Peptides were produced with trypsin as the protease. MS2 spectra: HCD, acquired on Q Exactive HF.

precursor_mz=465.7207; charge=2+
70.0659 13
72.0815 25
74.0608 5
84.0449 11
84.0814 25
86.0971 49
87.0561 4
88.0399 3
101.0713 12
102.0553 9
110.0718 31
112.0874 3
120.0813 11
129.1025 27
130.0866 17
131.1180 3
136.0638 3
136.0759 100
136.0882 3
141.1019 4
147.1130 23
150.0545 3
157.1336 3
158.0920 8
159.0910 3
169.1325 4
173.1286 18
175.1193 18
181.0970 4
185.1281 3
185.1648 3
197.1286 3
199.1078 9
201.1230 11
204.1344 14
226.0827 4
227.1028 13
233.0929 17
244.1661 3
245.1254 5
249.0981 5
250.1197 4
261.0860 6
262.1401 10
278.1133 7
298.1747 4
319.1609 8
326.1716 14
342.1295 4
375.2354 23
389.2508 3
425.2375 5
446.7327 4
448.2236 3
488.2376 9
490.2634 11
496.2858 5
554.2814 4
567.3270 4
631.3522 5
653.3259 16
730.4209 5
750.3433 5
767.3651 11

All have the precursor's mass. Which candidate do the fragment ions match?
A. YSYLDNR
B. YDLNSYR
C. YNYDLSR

Which one? C, YNYDLSR. b and y ions matched: 2 for A, 2 for B and 6 for C.

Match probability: 0.98
Ion assignments:
* 175.1193 = y1
* 375.2354 = y3
* 490.2634 = y4
* 653.3259 = y5
* 767.3651 = y6
* 278.1133 = b2
* 158.0920 = y1-NH3
* 245.1254 = y2-NH3
* 750.3433 = y6-NH3
* 261.0860 = b2-NH3
* 250.1197 = a2
* 86.0971 = imm(L/I)
* 87.0561 = imm(N)
* 88.0399 = imm(D)
* 112.0874 = imm(R-NH3)
* 136.0759 = imm(Y)